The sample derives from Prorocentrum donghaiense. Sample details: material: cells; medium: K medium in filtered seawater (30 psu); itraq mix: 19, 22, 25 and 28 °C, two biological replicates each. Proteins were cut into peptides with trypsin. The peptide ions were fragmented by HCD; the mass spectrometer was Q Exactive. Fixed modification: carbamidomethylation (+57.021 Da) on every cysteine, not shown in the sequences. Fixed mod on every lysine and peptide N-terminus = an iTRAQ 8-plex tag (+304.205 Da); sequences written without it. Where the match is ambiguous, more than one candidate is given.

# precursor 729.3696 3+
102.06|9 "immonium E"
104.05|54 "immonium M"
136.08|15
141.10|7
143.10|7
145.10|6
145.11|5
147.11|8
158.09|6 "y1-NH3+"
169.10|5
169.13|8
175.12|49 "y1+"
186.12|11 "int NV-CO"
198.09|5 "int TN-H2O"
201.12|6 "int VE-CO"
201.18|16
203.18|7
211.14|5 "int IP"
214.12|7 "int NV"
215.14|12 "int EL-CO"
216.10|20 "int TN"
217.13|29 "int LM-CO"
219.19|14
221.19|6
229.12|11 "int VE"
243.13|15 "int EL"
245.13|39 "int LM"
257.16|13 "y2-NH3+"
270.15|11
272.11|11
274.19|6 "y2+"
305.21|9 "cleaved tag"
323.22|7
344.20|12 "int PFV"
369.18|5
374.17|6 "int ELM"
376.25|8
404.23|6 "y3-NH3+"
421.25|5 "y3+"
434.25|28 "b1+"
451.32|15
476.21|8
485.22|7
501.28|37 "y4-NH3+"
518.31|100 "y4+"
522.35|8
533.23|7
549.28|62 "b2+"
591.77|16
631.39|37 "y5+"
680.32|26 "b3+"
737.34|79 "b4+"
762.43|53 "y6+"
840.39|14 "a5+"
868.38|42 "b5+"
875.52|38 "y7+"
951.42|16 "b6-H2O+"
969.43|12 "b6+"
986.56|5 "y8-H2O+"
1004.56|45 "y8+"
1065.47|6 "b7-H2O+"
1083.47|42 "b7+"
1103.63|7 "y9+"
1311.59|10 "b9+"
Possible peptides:
  EDMGMTNVELMIPFVR 99%
Chemical formula: C88[13C]7H156N23[15N]O28S3 | Precursor error: -0.8 ppm | Intensity explained: 83% | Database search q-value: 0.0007 | Order not fixed by the main ion series: none